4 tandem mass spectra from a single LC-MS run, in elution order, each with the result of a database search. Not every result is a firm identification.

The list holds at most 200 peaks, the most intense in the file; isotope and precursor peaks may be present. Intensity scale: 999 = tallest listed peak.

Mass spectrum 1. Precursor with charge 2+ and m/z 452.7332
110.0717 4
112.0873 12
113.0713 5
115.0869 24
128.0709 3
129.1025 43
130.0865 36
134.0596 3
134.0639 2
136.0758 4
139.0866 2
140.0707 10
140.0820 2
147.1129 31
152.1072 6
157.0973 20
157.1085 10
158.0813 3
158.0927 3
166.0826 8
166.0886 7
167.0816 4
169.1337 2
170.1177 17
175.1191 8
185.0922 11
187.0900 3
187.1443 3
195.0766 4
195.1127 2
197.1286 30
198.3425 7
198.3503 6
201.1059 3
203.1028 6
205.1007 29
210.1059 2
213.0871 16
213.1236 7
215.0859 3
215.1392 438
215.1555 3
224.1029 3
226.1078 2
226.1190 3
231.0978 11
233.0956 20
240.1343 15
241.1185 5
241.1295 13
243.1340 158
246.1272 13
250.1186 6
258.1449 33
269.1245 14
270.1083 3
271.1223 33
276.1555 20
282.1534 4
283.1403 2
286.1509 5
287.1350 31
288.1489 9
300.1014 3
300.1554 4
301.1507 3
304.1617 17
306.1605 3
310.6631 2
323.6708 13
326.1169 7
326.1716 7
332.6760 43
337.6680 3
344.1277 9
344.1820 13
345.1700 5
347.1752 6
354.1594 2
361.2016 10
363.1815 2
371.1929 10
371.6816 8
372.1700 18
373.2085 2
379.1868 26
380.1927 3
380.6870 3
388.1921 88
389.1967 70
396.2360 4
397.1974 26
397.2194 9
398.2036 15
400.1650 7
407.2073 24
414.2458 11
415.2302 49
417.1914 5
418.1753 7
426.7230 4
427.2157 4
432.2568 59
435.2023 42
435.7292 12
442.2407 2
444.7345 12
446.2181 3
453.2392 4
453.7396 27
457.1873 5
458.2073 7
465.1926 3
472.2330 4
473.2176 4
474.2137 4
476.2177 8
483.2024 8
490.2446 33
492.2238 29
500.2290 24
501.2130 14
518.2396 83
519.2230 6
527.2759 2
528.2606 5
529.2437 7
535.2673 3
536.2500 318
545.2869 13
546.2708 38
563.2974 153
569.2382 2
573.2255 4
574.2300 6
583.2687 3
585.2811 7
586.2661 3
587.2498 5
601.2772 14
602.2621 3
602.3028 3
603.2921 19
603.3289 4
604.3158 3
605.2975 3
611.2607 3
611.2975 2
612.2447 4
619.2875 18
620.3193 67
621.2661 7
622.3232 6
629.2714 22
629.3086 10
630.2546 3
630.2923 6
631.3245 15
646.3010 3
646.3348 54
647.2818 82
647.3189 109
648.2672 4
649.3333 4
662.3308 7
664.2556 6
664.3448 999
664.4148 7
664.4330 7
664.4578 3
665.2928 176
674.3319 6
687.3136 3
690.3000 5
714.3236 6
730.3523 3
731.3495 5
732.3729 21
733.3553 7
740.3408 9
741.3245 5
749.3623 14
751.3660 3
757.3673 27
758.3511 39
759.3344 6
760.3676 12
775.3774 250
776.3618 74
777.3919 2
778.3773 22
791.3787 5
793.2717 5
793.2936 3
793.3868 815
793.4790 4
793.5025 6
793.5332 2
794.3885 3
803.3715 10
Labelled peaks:
112.0873,imm. R-NH3
129.1025,y1-H2O
130.0865,y1-NH3
147.1129,y1
215.1392,a2
243.1340,b2
258.1449,y2-H2O
276.1555,y2
326.1716,b3
414.2458,y3-H2O
415.2302,y3-NH3
432.2568,y3
611.2975,b5-H2O
629.3086,b5
662.3308,y5
730.3523,a6
740.3408,b6-H2O
741.3245,b6-NH3
758.3511,b6
791.3787,y6
Proposed sequence: IET(-h2o)M(ox)REK (about even, 55%); alternatively IETM(ox)RE(-h2o)K (less likely, 10%); alternatively other (less likely, 35%)
Positional isomers that this scan does not fully resolve.

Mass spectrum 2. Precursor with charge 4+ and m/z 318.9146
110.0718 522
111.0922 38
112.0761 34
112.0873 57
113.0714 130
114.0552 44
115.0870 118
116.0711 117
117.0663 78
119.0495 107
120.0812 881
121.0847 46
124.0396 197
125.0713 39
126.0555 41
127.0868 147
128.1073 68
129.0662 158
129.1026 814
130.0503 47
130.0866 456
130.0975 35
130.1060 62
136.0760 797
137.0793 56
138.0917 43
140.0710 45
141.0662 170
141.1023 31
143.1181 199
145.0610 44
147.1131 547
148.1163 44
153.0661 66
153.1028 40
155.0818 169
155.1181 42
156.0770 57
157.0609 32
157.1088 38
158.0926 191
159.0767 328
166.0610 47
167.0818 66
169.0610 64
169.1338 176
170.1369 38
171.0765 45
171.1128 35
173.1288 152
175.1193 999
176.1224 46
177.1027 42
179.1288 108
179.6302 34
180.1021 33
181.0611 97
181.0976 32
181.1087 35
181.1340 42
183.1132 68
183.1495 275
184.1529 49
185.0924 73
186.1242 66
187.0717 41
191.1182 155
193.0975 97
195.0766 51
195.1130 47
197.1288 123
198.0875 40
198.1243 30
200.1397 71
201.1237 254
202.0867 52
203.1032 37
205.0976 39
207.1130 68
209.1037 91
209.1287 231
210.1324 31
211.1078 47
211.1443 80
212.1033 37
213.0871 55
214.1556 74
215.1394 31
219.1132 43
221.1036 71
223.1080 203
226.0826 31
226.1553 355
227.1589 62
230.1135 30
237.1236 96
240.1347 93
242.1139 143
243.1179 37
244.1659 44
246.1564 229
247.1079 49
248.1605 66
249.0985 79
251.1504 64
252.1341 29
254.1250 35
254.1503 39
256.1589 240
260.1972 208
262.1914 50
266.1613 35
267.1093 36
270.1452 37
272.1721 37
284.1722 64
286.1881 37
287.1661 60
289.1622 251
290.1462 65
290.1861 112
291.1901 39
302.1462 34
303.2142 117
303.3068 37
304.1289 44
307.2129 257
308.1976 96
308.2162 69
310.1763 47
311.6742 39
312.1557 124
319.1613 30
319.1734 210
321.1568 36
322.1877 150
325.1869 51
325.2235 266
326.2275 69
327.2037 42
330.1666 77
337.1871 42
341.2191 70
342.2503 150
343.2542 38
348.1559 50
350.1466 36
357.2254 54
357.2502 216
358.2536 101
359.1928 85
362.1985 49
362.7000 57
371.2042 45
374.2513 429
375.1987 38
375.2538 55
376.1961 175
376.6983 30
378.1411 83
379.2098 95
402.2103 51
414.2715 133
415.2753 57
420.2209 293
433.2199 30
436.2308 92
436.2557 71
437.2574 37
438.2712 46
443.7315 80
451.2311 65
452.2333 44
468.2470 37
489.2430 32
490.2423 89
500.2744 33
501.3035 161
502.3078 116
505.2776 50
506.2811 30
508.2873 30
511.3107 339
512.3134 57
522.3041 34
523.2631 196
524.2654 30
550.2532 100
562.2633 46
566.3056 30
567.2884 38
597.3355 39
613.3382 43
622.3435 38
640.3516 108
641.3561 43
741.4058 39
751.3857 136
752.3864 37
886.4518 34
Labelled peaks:
110.0718,imm. H
112.0873,imm. R-NH3
136.0760,imm. Y
137.0793,imm. Y iso1
157.1088,y1-H2O
158.0926,y1-NH3
159.0767,a2
169.0610,b2-H2O
175.1193,y1
176.1224,y1 iso1
187.0717,b2
256.1589,y4++
286.1881,y2-NH3
303.2142,y2
311.6742,y5-H2O++
348.1559,internal TYT(-h2o)
350.1466,internal T(-h2o)EH
357.2254,y3-NH3
362.1985,y6++
374.2513,y3
375.2538,y3 iso1
443.7315,y7++
511.3107,y4
512.3134,y4 iso1
550.2532,b5
622.3435,y5-H2O
640.3516,y5
641.3561,y5 iso1
886.4518,y7
Proposed sequence: DAVTYT(-h2o)EHAKR (about even, 60%); alternatively D(-h2o)AVTYTEHAKR (less likely, 15%); alternatively DAVT(-h2o)YTEHAKR (less likely, 5%); alternatively DAVTYTE(-h2o)HAKR (less likely, 5%)
Positional isomers that this scan does not fully resolve.

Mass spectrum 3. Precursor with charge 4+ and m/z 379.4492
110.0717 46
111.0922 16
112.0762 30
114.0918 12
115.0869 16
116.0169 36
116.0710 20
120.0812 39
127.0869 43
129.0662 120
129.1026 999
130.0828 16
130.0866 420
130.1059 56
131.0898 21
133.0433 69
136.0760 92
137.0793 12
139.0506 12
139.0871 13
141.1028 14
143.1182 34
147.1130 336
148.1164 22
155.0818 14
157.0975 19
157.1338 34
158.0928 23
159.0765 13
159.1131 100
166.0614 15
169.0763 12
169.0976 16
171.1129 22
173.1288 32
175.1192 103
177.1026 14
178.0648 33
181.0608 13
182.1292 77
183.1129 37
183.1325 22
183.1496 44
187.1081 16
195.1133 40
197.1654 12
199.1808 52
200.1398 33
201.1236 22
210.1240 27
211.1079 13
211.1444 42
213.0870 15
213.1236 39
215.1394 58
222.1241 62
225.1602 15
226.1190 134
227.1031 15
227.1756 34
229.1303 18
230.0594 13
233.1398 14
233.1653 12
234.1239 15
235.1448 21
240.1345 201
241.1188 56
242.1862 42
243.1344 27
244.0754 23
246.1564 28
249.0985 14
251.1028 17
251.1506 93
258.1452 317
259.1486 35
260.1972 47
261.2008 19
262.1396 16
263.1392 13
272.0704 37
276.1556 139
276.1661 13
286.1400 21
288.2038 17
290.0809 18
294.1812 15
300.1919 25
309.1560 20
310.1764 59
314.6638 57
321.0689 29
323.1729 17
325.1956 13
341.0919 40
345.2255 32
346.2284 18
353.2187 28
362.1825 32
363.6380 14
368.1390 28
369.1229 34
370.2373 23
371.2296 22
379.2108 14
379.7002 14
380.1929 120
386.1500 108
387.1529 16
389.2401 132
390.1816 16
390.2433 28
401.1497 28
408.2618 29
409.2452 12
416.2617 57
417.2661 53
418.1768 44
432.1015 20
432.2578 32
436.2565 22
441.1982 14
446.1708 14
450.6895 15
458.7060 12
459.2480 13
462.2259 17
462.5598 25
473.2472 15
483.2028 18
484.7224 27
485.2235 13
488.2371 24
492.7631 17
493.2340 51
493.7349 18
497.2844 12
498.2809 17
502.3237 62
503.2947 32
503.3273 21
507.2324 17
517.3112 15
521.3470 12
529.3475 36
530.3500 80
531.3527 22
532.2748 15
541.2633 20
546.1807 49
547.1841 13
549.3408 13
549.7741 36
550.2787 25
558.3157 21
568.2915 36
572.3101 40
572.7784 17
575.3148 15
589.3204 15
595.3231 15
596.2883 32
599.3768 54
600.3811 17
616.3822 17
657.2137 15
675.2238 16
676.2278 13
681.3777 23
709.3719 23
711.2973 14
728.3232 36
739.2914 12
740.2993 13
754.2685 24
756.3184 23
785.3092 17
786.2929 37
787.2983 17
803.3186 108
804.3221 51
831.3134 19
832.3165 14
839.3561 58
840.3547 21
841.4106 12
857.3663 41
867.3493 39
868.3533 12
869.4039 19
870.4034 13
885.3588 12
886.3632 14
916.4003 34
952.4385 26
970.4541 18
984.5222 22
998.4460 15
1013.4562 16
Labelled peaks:
129.1026,y1-H2O
130.0866,y1-NH3
130.1059,y1-H2O iso1
131.0898,y1-NH3 iso1
133.0433,imm. C(cam)
147.1130,y1
148.1164,y1 iso1
225.1602,b2-NH3
242.1862,b2
258.1452,y2-H2O
259.1486,y2-H2O iso1
276.1556,y2
300.1919,y5++
323.1729,internal D(-h2o)KP
353.2187,b3-H2O
371.2296,b3
386.1500,internal C(cam)D(-h2o)K
387.1529,internal C(cam)D(-h2o)K iso1
389.2401,y3
390.2433,y3 iso1
418.1768,internal KEC(cam)
436.2565,internal D(-h2o)KPL
458.7060,b7++
483.2028,internal C(cam)D(-h2o)KP
492.7631,y8++
502.3237,y4
503.3273,y4 iso1
507.2324,b8++
546.1807,internal C(cam)C(cam)D(-h2o)K
547.1841,internal C(cam)C(cam)D(-h2o)K iso1
572.7784,y9++
599.3768,y5
600.3811,y5 iso1
916.4003,b7
984.5222,y8
1013.4562,b8
Proposed sequence: LKEC(cam)C(cam)D(-h2o)KPLLEK (more likely than not, 70%); alternatively LKE(-h2o)C(cam)C(cam)DKPLLEK (less likely, 20%); alternatively other (less likely, 10%)
Positional isomers that this scan does not fully resolve.
Taxon: Bos taurus

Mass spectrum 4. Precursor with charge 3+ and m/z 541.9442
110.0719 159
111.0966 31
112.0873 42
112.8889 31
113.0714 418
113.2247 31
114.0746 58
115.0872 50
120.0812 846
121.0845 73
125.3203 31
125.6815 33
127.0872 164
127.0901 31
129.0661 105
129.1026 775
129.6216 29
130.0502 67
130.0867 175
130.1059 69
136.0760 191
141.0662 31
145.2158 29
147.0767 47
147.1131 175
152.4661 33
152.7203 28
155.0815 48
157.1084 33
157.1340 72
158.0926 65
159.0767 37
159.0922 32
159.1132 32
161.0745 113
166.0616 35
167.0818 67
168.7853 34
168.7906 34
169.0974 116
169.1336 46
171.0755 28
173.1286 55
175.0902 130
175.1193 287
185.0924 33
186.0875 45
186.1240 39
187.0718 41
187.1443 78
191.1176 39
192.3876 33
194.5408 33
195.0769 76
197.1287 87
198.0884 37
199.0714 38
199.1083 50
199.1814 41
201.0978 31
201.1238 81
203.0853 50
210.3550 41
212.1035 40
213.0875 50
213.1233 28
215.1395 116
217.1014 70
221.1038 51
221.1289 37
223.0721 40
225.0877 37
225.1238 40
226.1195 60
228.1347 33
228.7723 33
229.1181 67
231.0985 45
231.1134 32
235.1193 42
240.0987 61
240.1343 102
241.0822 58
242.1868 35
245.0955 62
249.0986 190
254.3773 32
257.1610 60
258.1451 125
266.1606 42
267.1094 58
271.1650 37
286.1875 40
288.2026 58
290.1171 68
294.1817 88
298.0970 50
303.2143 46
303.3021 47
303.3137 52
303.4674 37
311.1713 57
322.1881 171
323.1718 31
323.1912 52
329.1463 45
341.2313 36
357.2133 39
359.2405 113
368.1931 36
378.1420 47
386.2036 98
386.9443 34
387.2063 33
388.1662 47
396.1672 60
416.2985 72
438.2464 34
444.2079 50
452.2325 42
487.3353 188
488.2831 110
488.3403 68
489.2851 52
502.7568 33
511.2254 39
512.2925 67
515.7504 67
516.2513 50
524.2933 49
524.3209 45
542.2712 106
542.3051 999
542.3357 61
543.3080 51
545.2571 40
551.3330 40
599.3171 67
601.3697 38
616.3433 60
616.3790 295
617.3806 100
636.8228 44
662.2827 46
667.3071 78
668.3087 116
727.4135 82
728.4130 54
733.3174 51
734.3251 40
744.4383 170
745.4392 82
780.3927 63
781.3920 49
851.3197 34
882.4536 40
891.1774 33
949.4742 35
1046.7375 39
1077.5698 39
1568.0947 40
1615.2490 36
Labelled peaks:
112.0873,imm. R-NH3
120.0812,imm. F
121.0845,imm. F iso1
129.1026,y1-H2O
130.0867,y1-NH3
147.1131,y1
161.0745,a1
201.0978,b3-NH3++
286.1875,y2-NH3
290.1171,b2
303.2143,y2
329.1463,internal QEA
341.2313,internal AIR
416.2985,y3
444.2079,internal KEDA
487.3353,y4
488.3403,y4 iso1
616.3790,y5
617.3806,y5 iso1
662.2827,b5
727.4135,y6-NH3
728.4130,y6-NH3 iso1
733.3174,b6
734.3251,b6 iso1
744.4383,y6
745.4392,y6 iso1
1077.5698,y9
Proposed sequence: (cam)-MTKEDAFQEAIRK (about even, 55%); alternatively MTK(cam)EDAFQEAIRK (less likely, 10%); alternatively M(cam)TKEDAFQEAIRK (less likely, 5%); alternatively other (less likely, 30%)
Positional isomers that this scan does not fully resolve.

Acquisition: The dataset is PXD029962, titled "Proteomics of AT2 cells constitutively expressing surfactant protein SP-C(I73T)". Source species: Mus musculus. Digestion of the proteins employed trypsin. The mass spectrometer used was Q Exactive HF, with HCD as the fragmentation method.